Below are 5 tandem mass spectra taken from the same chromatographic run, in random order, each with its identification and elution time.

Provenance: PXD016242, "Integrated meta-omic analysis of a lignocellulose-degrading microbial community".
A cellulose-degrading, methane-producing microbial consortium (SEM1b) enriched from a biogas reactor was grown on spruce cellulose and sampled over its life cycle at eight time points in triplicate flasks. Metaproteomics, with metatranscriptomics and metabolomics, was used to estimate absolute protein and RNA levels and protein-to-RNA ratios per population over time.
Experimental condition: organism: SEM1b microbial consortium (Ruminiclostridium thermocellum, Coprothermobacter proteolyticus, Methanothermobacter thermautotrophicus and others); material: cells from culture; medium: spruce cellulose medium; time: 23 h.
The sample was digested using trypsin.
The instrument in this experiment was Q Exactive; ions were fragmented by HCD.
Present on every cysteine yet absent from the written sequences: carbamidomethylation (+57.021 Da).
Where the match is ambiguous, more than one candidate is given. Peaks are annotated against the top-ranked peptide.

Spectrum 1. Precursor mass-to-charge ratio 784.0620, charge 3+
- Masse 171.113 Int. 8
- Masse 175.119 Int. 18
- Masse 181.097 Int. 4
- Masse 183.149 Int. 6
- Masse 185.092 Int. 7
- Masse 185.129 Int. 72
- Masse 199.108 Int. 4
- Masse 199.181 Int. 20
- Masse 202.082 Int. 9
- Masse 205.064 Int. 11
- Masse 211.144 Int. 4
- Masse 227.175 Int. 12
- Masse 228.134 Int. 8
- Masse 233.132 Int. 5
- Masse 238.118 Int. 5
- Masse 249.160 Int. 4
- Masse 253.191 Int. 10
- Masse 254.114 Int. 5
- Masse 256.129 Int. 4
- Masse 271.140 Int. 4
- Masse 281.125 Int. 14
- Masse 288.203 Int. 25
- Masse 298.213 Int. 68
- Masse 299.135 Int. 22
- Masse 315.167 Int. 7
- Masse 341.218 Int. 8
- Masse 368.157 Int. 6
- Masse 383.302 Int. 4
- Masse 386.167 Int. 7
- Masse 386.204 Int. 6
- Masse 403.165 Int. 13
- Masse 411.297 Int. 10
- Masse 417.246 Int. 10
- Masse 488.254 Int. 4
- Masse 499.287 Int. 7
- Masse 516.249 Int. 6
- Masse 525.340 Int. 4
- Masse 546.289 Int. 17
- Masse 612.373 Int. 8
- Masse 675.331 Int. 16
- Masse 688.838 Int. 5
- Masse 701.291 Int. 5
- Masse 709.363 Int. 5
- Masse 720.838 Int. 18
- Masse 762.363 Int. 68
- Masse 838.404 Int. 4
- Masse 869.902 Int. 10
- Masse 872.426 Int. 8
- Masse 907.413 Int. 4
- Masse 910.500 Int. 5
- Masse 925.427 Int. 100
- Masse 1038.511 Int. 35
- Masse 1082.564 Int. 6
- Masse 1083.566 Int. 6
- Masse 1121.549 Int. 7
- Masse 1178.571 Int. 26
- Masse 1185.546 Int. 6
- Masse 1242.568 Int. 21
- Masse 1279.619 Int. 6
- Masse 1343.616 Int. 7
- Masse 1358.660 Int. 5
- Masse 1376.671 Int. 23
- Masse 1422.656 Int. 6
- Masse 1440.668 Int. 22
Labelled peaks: 171.113 int PT-CO, 175.119 y1, 181.097 int PT-H2O, 185.092 int SP, 185.129 b2, 199.108 int PT, 199.181 int II-CO, 202.082 int NS, 205.064 int GM(+15.99), 227.175 int II, 228.134 int IN, 238.118 int PTG-H2O, 256.129 int PTG, 281.125 int NSP-H2O, 288.203 y2, 298.213 b3, 299.135 int NSP, 315.167 int INS, 341.218 int IIN, 383.302 a4, 386.167 int NSPS, 403.165 int PTGM(+15.99), 411.297 b4, 417.246 y3, 516.249 int PTGM(+15.99)I, 525.340 b5, 546.289 y4, 612.373 b6, 675.331 y5, 688.838 y12-CH4SO²⁺, 720.838 y12²⁺, 762.363 y6, 869.902 y15²⁺, 907.413 y7-H2O, 910.500 b9, 925.427 y7, 1038.511 y8, 1121.549 y9-CH4SO, 1178.571 y10-CH4SO, 1185.546 y9, 1242.568 y10, 1279.619 y11-CH4SO, 1343.616 y11, 1376.671 y12-CH4SO, 1422.656 y12-H2O, 1440.668 y12
Interpretation: AIIINSPSNPTGM(+15.99)IYSEEELR
Est. probability: 0.99
Also possible: -
Recorded at 41.0 min

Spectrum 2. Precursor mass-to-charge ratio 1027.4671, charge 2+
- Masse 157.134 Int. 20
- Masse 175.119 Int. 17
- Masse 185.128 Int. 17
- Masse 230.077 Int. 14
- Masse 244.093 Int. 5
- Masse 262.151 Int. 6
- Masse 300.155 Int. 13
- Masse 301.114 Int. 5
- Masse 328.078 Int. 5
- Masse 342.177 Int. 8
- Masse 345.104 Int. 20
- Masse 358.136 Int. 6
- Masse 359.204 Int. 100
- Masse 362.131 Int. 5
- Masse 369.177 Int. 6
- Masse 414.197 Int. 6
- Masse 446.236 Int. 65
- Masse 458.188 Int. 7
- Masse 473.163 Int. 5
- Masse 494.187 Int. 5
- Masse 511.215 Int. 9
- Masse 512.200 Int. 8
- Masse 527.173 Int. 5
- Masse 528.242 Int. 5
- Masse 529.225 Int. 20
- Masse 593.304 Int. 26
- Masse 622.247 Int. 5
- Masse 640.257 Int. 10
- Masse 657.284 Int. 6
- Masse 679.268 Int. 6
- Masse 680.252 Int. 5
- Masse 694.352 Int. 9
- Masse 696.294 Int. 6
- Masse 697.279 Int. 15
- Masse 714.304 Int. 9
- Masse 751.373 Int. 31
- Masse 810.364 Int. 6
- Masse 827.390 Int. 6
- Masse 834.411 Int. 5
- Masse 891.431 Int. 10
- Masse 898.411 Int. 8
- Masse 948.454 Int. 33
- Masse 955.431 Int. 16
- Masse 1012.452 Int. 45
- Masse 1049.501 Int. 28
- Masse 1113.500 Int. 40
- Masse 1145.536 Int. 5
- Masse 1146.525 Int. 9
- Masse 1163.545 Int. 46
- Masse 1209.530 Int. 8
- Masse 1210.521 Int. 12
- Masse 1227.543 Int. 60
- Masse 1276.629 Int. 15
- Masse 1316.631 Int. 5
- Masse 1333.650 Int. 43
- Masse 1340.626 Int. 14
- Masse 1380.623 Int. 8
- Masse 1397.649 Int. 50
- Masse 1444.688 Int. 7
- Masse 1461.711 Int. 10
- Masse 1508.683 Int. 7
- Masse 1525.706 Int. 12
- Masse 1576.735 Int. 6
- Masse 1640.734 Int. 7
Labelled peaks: 157.134 a2, 175.119 y1, 185.128 b2, 230.077 int DN, 244.093 int DQ, 262.151 y2, 300.155 b3, 301.114 int DQG, 342.177 y3-NH3, 345.104 int DND, 358.136 int NDQ, 359.204 y3, 414.197 b4, 446.236 y4, 458.188 int LDND, 473.163 int DNDQ, 511.215 b5-H2O, 512.200 b5-NH3, 529.225 b5, 593.304 y5, 640.257 b6-NH3, 657.284 b6, 694.352 y6, 696.294 b7-H2O, 697.279 b7-NH3, 714.304 b7, 751.373 y7, 810.364 b8-NH3, 827.390 b8, 834.411 y8-CH4SO, 891.431 y9-CH4SO, 898.411 y8, 948.454 y10-CH4SO, 955.431 y9, 1012.452 y10, 1049.501 y11-CH4SO, 1113.500 y11, 1163.545 y12-CH4SO, 1209.530 y12-H2O, 1210.521 y12-NH3, 1227.543 y12, 1276.629 y13-CH4SO, 1333.650 y14-CH4SO, 1340.626 y13, 1380.623 y14-NH3, 1397.649 y14, 1461.711 y15-CH4SO, 1508.683 y15-NH3, 1525.706 y15, 1576.735 y16-CH4SO, 1640.734 y16
Interpretation: ALDNDQGLNTGGM(+15.99)GTFSPSR
Est. probability: 0.99
Also possible: -
Recorded at 26.9 min

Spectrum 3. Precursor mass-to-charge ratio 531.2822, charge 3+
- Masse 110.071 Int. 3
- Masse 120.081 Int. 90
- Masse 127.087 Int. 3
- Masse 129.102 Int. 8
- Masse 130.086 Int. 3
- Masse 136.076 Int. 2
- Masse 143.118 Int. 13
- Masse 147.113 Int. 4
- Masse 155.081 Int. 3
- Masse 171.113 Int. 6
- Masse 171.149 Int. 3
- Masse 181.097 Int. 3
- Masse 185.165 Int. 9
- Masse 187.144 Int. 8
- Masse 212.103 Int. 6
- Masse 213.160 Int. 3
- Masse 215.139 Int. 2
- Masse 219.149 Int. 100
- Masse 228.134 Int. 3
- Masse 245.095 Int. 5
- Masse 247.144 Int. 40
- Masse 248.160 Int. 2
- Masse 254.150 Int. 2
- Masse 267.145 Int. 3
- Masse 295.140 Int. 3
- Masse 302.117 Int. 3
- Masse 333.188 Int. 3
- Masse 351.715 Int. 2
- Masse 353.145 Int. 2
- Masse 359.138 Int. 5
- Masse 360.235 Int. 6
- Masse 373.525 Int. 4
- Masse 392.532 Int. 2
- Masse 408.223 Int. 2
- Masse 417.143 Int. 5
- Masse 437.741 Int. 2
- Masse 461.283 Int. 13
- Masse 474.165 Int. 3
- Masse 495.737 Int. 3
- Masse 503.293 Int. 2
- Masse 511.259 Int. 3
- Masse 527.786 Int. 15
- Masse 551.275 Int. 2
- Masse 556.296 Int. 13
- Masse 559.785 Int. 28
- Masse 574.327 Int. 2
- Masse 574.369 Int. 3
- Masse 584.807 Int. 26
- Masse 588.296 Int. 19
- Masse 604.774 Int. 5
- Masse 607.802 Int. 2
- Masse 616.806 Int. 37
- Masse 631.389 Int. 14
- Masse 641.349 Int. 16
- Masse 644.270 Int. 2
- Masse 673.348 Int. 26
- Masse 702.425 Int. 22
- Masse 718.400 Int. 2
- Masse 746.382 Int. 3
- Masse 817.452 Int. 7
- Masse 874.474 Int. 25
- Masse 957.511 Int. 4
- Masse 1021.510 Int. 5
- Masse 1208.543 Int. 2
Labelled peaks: 120.081 imm F, 127.087 int GP-CO, 129.102 y1-H2O, 130.086 y1-NH3, 143.118 int IG-CO, 147.113 y1, 155.081 int GP, 171.113 int IG, 185.165 int VI-CO, 187.144 int LT-CO, 212.103 int GGP, 213.160 int VI, 215.139 int LT, 219.149 a2, 228.134 int IGG, 245.095 int PM(+15.99), 247.144 b2, 302.117 int GPM(+15.99), 351.715 y7²⁺, 359.138 int GGPM(+15.99), 417.143 int PM(+15.99)GD, 437.741 y9²⁺, 461.283 y4, 511.259 y10²⁺, 527.786 y11-CH4SO²⁺, 551.275 y11-NH3²⁺, 556.296 y12-CH4SO²⁺, 559.785 y11²⁺, 574.369 y5, 584.807 y13-CH4SO²⁺, 588.296 y12²⁺, 607.802 y13-H2O²⁺, 616.806 y13²⁺, 631.389 y6, 641.349 y14-CH4SO²⁺, 673.348 y14²⁺, 702.425 y7, 817.452 y8, 874.474 y9, 957.511 y10-CH4SO, 1021.510 y10
Interpretation: FVIGGPM(+15.99)GDAGLTGRK
Est. probability: 0.99
Also possible: -
Recorded at 26.2 min

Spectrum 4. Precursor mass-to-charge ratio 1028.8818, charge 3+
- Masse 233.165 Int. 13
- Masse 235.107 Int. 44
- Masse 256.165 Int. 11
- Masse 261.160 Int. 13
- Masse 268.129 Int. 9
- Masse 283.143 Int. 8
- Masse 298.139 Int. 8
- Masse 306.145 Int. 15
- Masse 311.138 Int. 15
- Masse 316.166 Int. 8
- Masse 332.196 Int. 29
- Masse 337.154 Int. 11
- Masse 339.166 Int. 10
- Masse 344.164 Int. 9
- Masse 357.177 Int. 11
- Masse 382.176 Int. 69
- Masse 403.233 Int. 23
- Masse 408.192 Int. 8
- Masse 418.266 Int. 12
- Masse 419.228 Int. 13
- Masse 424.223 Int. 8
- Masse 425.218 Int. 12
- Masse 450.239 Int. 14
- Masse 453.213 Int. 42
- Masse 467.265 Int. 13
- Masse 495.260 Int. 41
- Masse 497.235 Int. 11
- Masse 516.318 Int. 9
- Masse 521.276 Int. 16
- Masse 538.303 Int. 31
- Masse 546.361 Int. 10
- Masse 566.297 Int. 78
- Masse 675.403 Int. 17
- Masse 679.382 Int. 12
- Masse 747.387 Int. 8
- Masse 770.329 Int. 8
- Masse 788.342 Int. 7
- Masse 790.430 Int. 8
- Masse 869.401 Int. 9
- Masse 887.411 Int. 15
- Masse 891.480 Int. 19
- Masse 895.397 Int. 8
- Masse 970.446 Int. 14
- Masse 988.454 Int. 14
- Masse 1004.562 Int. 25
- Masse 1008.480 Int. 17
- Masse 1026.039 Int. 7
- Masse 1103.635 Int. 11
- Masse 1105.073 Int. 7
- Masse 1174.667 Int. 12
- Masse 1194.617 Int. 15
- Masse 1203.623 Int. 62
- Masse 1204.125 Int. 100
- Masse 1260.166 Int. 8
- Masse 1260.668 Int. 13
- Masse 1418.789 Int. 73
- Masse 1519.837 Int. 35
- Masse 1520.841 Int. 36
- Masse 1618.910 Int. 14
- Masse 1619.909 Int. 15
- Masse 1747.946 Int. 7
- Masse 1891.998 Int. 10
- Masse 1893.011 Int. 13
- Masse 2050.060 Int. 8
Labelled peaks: 233.165 int FI-CO, 235.107 b2, 261.160 int FI, 283.143 int YF-CO, 311.138 int YF, 316.166 int PFA, 332.196 int FIA, 357.177 int PTSA, 382.176 b3, 418.266 y4, 424.223 int YFI, 467.265 a4, 495.260 b4, 538.303 a5, 546.361 y5, 566.297 b5, 675.403 y6, 679.382 b6, 790.430 y7, 891.480 y8, 1004.562 y9, 1103.635 y10, 1174.667 y11, 1194.617 y24-H2O²⁺, 1203.623 y24²⁺, 1204.125 y24²⁺ isotope, 1260.166 y25²⁺, 1260.668 y25²⁺ isotope, 1418.789 y13, 1519.837 y14, 1520.841 y14 isotope, 1618.910 y15, 1619.909 y15 isotope, 1747.946 y16, 1891.998 y18, 1893.011 y18 isotope, 2050.060 y20
Interpretation: AYFIAIPTSAGTGSEVTPFAVITDEKTGIK
Est. probability: 0.99
Also possible: -
Recorded at 57.0 min

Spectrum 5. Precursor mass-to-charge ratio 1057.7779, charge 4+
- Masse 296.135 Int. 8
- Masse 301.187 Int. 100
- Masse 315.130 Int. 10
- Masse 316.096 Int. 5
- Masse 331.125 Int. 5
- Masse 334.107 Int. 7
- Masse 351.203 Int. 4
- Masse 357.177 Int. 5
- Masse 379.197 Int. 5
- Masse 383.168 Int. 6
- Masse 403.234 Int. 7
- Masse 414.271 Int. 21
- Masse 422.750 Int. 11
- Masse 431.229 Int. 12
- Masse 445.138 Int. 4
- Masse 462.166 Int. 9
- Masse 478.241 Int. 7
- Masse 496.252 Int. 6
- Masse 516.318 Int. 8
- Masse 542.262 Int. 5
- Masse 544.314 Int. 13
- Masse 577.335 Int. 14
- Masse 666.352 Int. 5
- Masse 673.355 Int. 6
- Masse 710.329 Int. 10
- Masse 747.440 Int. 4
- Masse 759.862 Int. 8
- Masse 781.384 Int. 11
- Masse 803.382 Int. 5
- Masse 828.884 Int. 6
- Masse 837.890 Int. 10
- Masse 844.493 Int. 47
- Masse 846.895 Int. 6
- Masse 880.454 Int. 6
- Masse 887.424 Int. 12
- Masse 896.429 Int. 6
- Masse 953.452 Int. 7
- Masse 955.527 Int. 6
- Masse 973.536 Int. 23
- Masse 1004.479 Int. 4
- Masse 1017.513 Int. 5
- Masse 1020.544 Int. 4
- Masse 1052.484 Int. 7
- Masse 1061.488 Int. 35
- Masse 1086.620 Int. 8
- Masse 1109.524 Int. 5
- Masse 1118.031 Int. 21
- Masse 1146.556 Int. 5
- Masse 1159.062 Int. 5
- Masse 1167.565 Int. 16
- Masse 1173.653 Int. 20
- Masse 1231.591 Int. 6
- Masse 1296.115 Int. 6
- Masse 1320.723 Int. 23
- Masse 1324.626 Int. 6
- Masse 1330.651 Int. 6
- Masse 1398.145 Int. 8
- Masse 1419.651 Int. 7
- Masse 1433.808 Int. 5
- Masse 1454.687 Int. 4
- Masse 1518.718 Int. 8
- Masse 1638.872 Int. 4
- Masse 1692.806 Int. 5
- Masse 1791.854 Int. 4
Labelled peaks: 296.135 b3, 301.187 y3, 315.130 int QEG, 316.096 int EGM(+15.99)-H2O, 331.125 int NTD, 334.107 int EGM(+15.99), 357.177 int VQE, 383.168 b4, 414.271 y4, 422.750 y8²⁺, 431.229 int PGIY, 462.166 int QEGM(+15.99), 478.241 b5-H2O, 496.252 b5, 544.314 int PGIYL, 577.335 y5, 666.352 b7, 710.329 b14²⁺, 747.440 y7, 759.862 b15²⁺, 781.384 b8, 803.382 b16²⁺, 837.890 b17-H2O²⁺, 844.493 y8, 846.895 b17²⁺, 880.454 b9, 887.424 b18-H2O²⁺, 896.429 b18²⁺, 953.452 b19²⁺, 955.527 y9-H2O, 973.536 y9, 1017.513 b10, 1052.484 b21-H2O²⁺, 1061.488 b21²⁺, 1086.620 y10, 1109.524 b22-NH3²⁺, 1118.031 b22²⁺, 1146.556 b11, 1159.062 b23-NH3²⁺, 1167.565 b23²⁺, 1173.653 y11, 1231.591 b24²⁺, 1296.115 b25²⁺, 1320.723 y12, 1324.626 b26²⁺, 1398.145 b27²⁺, 1419.651 b14, 1433.808 y13, 1454.687 b28²⁺, 1518.718 b15, 1791.854 b18
Interpretation: TGHSIGLDVHETGDVSSVNTDIVQEGM(+15.99)IFSIEPGIYLPGK
Est. probability: 0.99
Also possible: -
Recorded at 55.6 min